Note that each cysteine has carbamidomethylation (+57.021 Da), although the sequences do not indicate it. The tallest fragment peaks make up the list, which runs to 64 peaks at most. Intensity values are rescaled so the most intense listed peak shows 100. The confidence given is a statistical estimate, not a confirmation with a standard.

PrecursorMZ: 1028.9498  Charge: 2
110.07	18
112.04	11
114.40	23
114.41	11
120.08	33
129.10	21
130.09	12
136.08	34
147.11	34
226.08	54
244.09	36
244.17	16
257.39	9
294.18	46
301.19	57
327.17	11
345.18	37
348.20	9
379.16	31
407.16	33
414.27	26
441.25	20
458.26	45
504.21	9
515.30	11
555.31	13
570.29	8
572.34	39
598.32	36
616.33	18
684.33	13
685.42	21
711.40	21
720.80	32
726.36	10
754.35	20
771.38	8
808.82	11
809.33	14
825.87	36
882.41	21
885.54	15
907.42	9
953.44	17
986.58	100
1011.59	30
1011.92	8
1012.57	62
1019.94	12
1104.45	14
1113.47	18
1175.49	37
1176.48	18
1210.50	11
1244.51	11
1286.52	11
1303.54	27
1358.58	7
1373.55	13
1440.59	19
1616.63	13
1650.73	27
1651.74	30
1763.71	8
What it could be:
- [Acetyl]-SNYPLHQACMENEFFK (0.99)
Modifications: acetylation on the N-terminus
Chemical formula: C91H129N23O28S2
Bonds covered: 14 of 15
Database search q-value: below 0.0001
Peak identities:
147.11 → y1 +K
294.18 → y2 +F
441.25 → y3 +F
570.29 → y4 +E
684.33 → y5 +N
1104.45 → y8 +CME
1175.49 → y9 +A
1303.54 → y10 +Q
1440.59 → y11 +H
720.80 → y11 2+
1650.73 → y13 +PL
825.87 → y13 2+
907.42 → y14 2+ +Y
244.09 → b2 +[Acetyl]-SN
407.16 → b3 +Y
504.21 → b4 +P
754.35 → b6 +LH
882.41 → b7 +Q
953.44 → b8 +A
1113.47 → b9 +C
1244.51 → b10 +M
1373.55 → b11 +E
1616.63 → b13 +NE
808.82 → b13 2+
1763.71 → b14 +F
129.10 → y1-H2O
130.09 → y1-NH3
1286.52 → y10-NH3
226.08 → b2-H2O
379.16 → a3
1019.94 → precursor-H2O 2+
348.20 → int PLH
110.07 → imm H
120.08 → imm F
136.08 → imm Y
1651.74 → y13 M+1

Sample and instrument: Proteins were cut into peptides with trypsin. Fragmentation mode: HCD.